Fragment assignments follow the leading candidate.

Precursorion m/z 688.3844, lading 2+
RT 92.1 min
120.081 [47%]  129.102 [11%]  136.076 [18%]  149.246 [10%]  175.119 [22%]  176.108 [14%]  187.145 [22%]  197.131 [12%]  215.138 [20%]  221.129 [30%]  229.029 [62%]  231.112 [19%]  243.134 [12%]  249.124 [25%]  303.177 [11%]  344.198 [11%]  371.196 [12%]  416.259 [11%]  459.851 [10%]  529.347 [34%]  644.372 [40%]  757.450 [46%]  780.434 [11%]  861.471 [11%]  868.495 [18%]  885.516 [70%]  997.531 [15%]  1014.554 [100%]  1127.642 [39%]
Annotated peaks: y_1 175.119 | y_2 303.177 | y_3 416.259 | y_4 529.347 | y_5 644.372 | y_6 757.450 | y_7 885.516 | y_8 1014.554 | y_9 1127.642 | b_2 249.124 | y_7-NH3 868.495 | y_8-NH3 997.531 | b_2-H2O 231.112 | b_3-H2O 344.198 | a_2 221.129 | int. TI-CO 187.145 | int. TI 215.138 | int. IE 243.134 | imm. F 120.081
Top candidate: FTIEQIDLLQR
Est. probability: 99%
Mods: none; Chemical formula: C62H102N16O19; Monoisotopic mass: 1374.7507 Da; Bonds covered: 9 of 10; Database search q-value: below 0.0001; Protein: Homeobox-containing protein 1 (HMBOX1, Q6NT76); Protein positions: 22-32; Species: Homo sapiens; Neutral mass: 1374.754 Da; Order not fixed by the main ion series: F1-T2

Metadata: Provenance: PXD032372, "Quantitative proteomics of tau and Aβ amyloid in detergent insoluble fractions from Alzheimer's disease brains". This one is from Homo sapiens. Sample details: material: frontal cortex; clinical group: Alzheimer's disease. enzyme=trypsin. Mass spectrometer: Orbitrap Eclipse. Fragmentation method: HCD.